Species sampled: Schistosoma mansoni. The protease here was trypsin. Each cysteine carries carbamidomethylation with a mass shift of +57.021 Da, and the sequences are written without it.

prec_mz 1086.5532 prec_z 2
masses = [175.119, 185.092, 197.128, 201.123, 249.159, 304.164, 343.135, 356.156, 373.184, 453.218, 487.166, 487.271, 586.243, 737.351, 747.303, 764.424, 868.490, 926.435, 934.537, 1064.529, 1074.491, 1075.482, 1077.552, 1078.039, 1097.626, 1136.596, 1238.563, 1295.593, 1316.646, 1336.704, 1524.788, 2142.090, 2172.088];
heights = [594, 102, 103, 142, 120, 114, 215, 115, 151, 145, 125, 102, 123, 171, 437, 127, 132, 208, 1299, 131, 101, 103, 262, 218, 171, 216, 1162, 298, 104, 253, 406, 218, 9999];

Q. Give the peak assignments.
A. y(1) +R at 175.12 | y(2) +E at 304.16 | y(6) at 764.42 | y(8) +GI at 934.54 | y(10) +SD at 1136.60 | y(12) +SI at 1336.70 | y(14) +ST at 1524.79 | b(3) +SRE at 373.18 | b(11) at 1238.56 | b(12) +G at 1295.59 | b(3)-NH3 at 356.16 | precursor-H2O²⁺ at 1077.55 | precursor-NH3²⁺ at 1078.04 | precursor at 2172.09

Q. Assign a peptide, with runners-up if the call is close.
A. SREQFSTSISDGIAYIIER
ID confidence: 0.99